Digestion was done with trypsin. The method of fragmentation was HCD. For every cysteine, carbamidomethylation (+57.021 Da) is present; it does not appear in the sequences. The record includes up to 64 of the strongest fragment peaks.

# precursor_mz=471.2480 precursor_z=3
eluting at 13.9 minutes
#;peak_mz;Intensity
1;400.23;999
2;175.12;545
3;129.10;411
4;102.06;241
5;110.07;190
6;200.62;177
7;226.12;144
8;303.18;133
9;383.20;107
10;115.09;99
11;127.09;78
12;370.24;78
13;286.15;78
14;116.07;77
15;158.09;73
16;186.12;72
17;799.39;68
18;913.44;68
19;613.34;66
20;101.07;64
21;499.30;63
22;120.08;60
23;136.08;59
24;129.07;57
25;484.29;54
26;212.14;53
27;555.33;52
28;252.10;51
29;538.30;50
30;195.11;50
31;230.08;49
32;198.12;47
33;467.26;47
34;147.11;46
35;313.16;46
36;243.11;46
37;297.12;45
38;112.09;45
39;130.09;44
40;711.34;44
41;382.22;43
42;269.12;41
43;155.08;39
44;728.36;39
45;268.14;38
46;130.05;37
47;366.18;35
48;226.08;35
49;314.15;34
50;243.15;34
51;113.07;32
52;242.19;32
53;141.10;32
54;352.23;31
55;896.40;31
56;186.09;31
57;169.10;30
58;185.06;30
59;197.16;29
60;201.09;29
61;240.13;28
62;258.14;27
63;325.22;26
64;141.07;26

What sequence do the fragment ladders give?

The neutral mass is 1410.722 Da for the 3+ precursor at m/z 471.2480.

Reading the y ions from the C-terminus, with water plus a proton (19.018) as the start:
y1 175.12: +156.10 = R
y2 303.18: +128.06 = Q
y3 400.23: +97.05 = P
y4 499.30: +99.07 = V
y5 613.34: +114.04 = N
y6 728.36: +115.02 = D
Going from the last y ion to the whole peptide (MH+): 683.37 = an unassigned stretch

b ions, from the N-terminus, starting at a proton (1.007):
b2 242.19: +241.18 = possibly K + L/I (order not shown)
b3 370.24: +128.05 = Q
b4 484.29: +114.05 = N
b5 555.33: +71.04 = A
b7 799.39: +244.06 = possibly D + E (order not shown)
b8 913.44: +114.05 = N

The complement of y 728.36 lies 129.05 from b 555.33: E

Together the steps give [241.18 Da]QNAEDNVPQR, with each open stretch written as its mass.

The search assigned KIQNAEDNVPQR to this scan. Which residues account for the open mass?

KI weighs 241.179, for the gap of 241.18.
Peptide mass: 1410.722 Da (calculated).

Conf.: high, 99%
Labelled peaks:
175.12 → y1 +R
303.18 → y2 +Q
400.23 → y3 +P
200.62 → y3^2+
499.30 → y4 +V
613.34 → y5 +N
728.36 → y6 +D
242.19 → b2 +KI
370.24 → b3 +Q
484.29 → b4 +N
555.33 → b5 +A
799.39 → b7 +ED
913.44 → b8 +N
158.09 → y1-NH3
286.15 → y2-NH3
382.22 → y3-H2O
383.20 → y3-NH3
711.34 → y6-NH3
352.23 → b3-H2O
467.26 → b4-NH3
538.30 → b5-NH3
896.40 → b8-NH3
186.09 → int(NA)
198.12 → int(PQ-CO)
201.09 → int(AE)
226.12 → int(PQ)
230.08 → int(DN)
243.11 → int(QN)
314.15 → int(QNA)
101.07 → immonium Q
102.06 → immonium E
112.09 → immonium R-NH3